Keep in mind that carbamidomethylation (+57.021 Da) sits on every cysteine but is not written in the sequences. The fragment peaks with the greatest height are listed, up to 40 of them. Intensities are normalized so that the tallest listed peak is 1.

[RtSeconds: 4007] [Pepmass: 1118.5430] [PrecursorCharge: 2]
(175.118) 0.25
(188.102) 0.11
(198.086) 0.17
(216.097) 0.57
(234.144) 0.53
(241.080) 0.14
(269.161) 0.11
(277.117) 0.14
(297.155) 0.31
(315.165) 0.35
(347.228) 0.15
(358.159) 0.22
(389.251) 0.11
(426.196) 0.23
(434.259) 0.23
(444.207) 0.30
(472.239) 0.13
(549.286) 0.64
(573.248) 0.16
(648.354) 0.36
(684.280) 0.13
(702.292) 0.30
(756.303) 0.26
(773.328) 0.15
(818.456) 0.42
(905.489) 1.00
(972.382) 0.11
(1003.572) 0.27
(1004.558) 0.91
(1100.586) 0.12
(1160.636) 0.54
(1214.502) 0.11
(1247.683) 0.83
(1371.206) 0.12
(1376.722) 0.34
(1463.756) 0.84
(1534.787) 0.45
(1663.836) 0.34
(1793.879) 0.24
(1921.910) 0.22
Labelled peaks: 234.14 y2+, 347.23 y3+, 434.26 y4+, 549.29 y5+, 648.35 y6+, 818.46 y8+, 905.49 y9+, 1004.56 y10+, 1160.64 y12+, 1247.68 y13+, 1376.72 y14+, 1463.76 y15+, 1534.79 y16+, 1663.84 y17+, 1921.91 y19+, 216.10 b2+, 315.17 b3+, 444.21 b4+, 573.25 b5+, 702.29 b6+, 773.33 b7+, 198.09 b2-H2O+, 297.16 b3-H2O+, 426.20 b4-H2O+, 684.28 b6-H2O+, 756.30 b7-NH3+, 972.38 b9-NH3+, 1214.50 b12-H2O+, 188.10 a2+, 358.16 int. VEE
Putative peptide: NTVEEEASESGVVSGLVDSISK
Reliability: 0.99
Mods: none; Calculated mass: 2235.0754 Da; Backbone bonds with an ion: 17 of 21; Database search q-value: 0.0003; Source protein: Talin-2-like (LOC116304195, A0A6P8IU60); Location: 1832-1853; Residues whose order the peaks leave open: N1-T2, G11-V12, G15-L16, S21-K22

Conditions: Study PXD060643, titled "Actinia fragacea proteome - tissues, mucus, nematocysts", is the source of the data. Biological source: Actinia fragacea. Sample conditions: extract: SDT buffer protein extract, trypsin digest. Digested with trypsin. Spectrometer: Q Exactive HF.